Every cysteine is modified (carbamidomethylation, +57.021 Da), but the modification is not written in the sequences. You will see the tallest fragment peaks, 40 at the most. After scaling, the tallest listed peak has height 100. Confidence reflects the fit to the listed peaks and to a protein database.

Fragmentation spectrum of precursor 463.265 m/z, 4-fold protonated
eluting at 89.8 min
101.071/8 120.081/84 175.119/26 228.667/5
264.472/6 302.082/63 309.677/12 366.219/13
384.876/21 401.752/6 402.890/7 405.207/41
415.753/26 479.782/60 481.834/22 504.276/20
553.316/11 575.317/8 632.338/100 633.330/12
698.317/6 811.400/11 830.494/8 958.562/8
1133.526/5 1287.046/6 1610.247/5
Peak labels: 101.071 is imm. Q; 120.081 is imm. F; 175.119 is y1; 309.677 is b5^2; 366.219 is b6^2; 405.207 is y3; 415.753 is b7^2; 479.782 is b8^2; 504.276 is y4; 553.316 is b9^2; 575.317 is y5; 632.338 is y6; 830.494 is b7; 958.562 is b8
Rank 1: LRHPNIVQFLGAVTER, very strong, 99%
Modified residues: none | Elemental formula: C83H136N26O22 | Cleavages seen: 10 of 15 | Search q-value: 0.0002 | Protein match: Serine/threonine-protein kinase VIK (VIK, Q9XI87) | Protein positions: 215-230

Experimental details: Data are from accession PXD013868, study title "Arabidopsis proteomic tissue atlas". The sample comes from Arabidopsis thaliana. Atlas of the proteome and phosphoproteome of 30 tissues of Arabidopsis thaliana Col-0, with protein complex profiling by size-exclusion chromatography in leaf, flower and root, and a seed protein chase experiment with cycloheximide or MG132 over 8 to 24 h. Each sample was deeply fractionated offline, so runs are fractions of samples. Sample conditions: strain: Columbia-0; genotype: wild type. Protease used: trypsin. Data were collected with HCD fragmentation on Q Exactive HF.